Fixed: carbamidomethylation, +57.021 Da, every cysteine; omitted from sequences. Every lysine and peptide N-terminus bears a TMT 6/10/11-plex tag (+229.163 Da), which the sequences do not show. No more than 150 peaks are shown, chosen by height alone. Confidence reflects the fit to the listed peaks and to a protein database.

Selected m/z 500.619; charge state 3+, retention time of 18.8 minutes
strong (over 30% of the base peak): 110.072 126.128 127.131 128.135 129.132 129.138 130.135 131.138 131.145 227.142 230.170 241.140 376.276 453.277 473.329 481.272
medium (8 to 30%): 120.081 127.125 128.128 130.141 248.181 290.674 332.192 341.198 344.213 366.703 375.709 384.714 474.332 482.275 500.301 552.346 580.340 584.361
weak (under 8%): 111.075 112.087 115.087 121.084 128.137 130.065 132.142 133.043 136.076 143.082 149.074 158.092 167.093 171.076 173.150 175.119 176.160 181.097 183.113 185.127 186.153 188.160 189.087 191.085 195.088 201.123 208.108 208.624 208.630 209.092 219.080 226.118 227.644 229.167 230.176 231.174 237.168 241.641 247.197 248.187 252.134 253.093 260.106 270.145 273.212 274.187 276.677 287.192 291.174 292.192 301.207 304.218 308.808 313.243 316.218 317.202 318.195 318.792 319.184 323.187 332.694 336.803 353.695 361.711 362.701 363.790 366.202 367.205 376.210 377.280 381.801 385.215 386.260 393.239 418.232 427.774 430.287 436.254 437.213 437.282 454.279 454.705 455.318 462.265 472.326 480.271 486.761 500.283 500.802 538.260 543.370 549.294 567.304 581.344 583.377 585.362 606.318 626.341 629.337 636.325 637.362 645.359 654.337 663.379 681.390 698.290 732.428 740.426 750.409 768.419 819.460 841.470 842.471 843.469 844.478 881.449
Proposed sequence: GGHVTSMQPK, near certain
PTMs: only the fixed ones
Molecular formula: C59[13C]8H112N16[15N]2O18S
Explained intensity: 76%
Cleavages seen: 8 of 9
Protein match: Histone-lysine N-methyltransferase 2D (KMT2D, O14686)
Position in protein: 398-407
Protein's organism: Homo sapiens
Neutral mass: 1498.835 Da
Labelled peaks: immonium H = 110.072 | immonium H iso1 = 111.075 | reporter ion = 126.128 | reporter ion = 127.125 | reporter ion = 127.131 | reporter ion = 128.128 | reporter ion = 128.135 | reporter ion = 128.137 | reporter ion = 129.132 | reporter ion = 129.138 | reporter ion = 130.135 | reporter ion = 130.141 | reporter ion = 131.138 | reporter ion = 131.145 | reporter ion iso1 = 132.142 | int GH-CO = 167.093 | int TS-H2O = 171.076 | int VT-H2O = 183.113 | int TS = 189.087 | int SM-CO = 191.085 | int GH = 195.088 | int VT = 201.123 | int SM = 219.080 | int QP = 226.118 | intact tag = 230.170 | intact tag iso1 = 231.174 | y2++ = 237.168 | b3++ = 241.140 | b3++ iso1 = 241.641 | int MQ = 260.106 | b1+ = 287.192 | b4++ = 290.674 | b4++ iso1 = 291.174 | a2+ = 316.218 | b5-H2O++ = 332.192 | b5-H2O++ iso1 = 332.694 | b5++ = 341.198 | b2+ = 344.213 | b6-H2O++ = 375.709 | b6-H2O++ iso1 = 376.210 | y1+ = 376.276 | y1+ iso1 = 377.280 | b6++ = 384.714 | b6++ iso1 = 385.215 | a3+ = 453.277 | a3+ iso1 = 454.279 | y2-H2O+ = 455.318 | y2+ = 473.329 | y2+ iso1 = 474.332 | b3+ = 481.272 | b3+ iso1 = 482.275 | a4+ = 552.346 | b4+ = 580.340 | b4+ iso1 = 581.344 | y3-H2O+ = 583.377 | y3-NH3+ = 584.361 | y3-NH3+ iso1 = 585.362 | b5-H2O+ = 663.379 | b5+ = 681.390 | y4+ = 732.428 | a6+ = 740.426 | b6-H2O+ = 750.409 | b6+ = 768.419 | y5+ = 819.460 | b7-H2O+ = 881.449

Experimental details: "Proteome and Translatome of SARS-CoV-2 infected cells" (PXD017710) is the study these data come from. Origin (species): Homo sapiens. Recorded for this sample: run type: fraction series; material: cells; fraction: 8. enzyme=trypsin. Recorded with HCD fragmentation (instrument: Q Exactive HF).